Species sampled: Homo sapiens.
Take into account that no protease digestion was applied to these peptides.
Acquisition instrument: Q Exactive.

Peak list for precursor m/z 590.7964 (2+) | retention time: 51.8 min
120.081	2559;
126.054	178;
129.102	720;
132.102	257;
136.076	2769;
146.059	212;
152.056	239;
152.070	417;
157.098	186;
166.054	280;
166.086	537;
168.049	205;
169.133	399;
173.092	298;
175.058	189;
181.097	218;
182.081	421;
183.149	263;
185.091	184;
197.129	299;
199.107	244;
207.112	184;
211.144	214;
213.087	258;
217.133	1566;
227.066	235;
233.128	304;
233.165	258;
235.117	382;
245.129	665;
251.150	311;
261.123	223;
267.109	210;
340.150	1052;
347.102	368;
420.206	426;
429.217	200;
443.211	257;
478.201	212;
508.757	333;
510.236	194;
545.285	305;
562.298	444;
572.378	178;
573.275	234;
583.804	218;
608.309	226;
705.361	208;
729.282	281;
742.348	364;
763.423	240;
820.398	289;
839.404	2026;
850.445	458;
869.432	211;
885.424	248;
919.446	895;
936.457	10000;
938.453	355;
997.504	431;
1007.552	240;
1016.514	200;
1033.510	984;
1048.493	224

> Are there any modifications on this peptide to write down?
No modification to report.

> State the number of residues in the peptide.
A total of 10 residues.

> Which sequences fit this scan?
FPPPFGREAY
P(correct): 99%

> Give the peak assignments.
120.081 (imm F), 136.076 (imm Y), 182.081 (y1), 217.133 (a2), 245.129 (b2), 420.206 (y7 2+), 742.348 (y6), 839.404 (y7), 936.457 (y8), 1033.510 (y9)

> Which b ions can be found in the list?
b2.

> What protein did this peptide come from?
ATP-citrate synthase (ACLY, P53396), residues 238 to 247.

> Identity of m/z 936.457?
m/z 936.457 is identified as y8, representing the last 8 residues (PPFGREAY), charge 1+.

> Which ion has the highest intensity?
The peak at m/z 936.457 is assigned to y8, which represents the last 8 residues (PPFGREAY), charge 1+.